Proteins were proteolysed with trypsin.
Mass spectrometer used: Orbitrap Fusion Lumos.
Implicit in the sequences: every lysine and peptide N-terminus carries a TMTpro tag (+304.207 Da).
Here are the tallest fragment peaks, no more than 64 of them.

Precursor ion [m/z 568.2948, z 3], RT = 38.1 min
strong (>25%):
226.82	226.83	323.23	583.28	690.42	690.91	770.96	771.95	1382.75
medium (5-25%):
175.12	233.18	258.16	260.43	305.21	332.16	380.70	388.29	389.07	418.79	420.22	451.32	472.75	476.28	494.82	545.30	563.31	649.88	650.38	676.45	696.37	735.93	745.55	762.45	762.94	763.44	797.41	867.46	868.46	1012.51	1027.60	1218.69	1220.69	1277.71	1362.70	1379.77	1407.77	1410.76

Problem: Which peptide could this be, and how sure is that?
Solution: NGSQSGATLYASSR (confident)

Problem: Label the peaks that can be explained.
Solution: y1 (175.12), y4 (420.22), y5 (583.28), y6 (696.37), y7 (797.41), y8 (868.46), y10 (1012.51), b2 (476.28), b3 (563.31), y3-NH3 (332.16), b3-H2O (545.30), whole tag (305.21)